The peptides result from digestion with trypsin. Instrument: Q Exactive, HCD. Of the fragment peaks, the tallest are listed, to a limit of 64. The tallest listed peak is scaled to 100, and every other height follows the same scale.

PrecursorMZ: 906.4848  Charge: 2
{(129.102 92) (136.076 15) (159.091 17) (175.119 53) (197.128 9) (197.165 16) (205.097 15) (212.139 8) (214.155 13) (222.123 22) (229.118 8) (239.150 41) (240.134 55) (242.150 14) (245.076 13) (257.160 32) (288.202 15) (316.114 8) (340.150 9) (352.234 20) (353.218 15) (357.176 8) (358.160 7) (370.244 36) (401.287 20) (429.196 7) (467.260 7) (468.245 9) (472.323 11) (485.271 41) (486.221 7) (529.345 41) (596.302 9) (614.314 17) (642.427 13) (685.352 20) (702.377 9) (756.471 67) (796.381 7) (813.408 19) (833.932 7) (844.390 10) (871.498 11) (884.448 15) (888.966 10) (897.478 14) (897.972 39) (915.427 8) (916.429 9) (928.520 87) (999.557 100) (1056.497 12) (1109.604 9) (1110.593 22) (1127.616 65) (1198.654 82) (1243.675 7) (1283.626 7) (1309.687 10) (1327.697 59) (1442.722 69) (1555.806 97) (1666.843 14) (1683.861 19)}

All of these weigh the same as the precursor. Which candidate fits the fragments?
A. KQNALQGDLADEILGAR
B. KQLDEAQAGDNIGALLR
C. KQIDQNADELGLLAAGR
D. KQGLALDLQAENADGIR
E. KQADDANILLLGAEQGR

B fits best.

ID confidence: 0.99
Fragment matches: 175.12 y_1, 288.20 y_2, 401.29 y_3, 472.32 y_4, 529.35 y_5, 642.43 y_6, 756.47 y_7, 871.50 y_8, 928.52 y_9, 999.56 y_10, 1127.62 y_11, 1198.65 y_12, 1327.70 y_13, 1442.72 y_14, 1555.81 y_15, 1683.86 y_16, 257.16 b_2, 370.24 b_3, 485.27 b_4, 614.31 b_5, 685.35 b_6, 813.41 b_7, 884.45 b_8, 1056.50 b_10, 1283.63 b_12, 1109.60 y_11-H2O, 1110.59 y_11-NH3, 1309.69 y_13-H2O, 1666.84 y_16-NH3, 239.15 b_2-H2O, 240.13 b_2-NH3, 352.23 b_3-H2O, 353.22 b_3-NH3, 467.26 b_4-H2O, 468.25 b_4-NH3, 596.30 b_5-H2O, 796.38 b_7-NH3, 897.48 parent-H2O²⁺, 897.97 parent-NH3²⁺, 214.16 int(QL-CO), 229.12 int(LD), 242.15 int(QL), 245.08 int(DE), 316.11 int(DEA), 340.15 int(LDE-H2O), 357.18 int(QLD), 358.16 int(LDE), 429.20 int(LDEA), 486.22 int(QLDE)